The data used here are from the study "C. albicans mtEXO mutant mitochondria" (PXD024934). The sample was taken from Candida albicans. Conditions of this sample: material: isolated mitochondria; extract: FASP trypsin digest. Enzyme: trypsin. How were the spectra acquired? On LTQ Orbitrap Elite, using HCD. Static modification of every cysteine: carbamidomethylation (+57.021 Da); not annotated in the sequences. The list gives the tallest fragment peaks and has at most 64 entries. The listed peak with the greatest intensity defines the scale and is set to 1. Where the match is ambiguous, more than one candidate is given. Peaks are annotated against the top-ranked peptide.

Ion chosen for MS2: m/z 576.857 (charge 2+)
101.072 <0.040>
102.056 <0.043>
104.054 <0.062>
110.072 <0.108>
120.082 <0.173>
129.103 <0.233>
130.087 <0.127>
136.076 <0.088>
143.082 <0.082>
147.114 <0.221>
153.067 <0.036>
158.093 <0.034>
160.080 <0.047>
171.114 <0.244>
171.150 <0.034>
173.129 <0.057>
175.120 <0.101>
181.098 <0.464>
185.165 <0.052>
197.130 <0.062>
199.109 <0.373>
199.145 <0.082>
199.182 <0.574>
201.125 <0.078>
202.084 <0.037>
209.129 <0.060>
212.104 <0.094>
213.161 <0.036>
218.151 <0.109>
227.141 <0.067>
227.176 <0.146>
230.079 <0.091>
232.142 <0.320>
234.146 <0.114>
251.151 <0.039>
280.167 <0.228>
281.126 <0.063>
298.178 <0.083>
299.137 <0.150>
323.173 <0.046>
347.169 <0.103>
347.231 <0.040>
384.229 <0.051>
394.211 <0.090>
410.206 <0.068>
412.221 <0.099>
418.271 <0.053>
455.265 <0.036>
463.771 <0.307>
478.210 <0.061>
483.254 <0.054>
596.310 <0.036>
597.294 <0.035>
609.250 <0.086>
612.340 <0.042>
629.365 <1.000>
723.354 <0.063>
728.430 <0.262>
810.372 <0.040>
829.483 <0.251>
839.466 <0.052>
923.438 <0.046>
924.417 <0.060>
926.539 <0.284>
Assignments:
- 147.114: y1
- 218.151: y2
- 418.271: y4
- 629.365: y6
- 728.430: y7
- 829.483: y8
- 926.539: y9
- 463.771: y9^2
- 227.176: b2
- 129.103: y1-H2O
- 130.087: y1-NH3
- 201.125: y2-NH3
- 612.340: y6-NH3
- 199.182: a2
- 171.114: int PT-CO
- 181.098: int PT-H2O
- 197.130: int VP
- 199.109: int PT
- 202.084: int NS
- 212.104: int PN
- 280.167: int PTV-H2O
- 281.126: int PNS-H2O
- 298.178: int PTV
- 299.137: int PNS
- 412.221: int TVPN
- 596.310: int PTVPNS
Proposed peptide: ILPTVPNSIAK (prob. 99%)
Modified residues: none | Chemical formula: C53H93N13O15 | Intensity explained: 68% | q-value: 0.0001 | Source protein: Elongation of fatty acids protein (CAALFM_C305280CA, Q5AN96) | Residues: 95-105 | Order taken from the database: P6-N7, S8-I9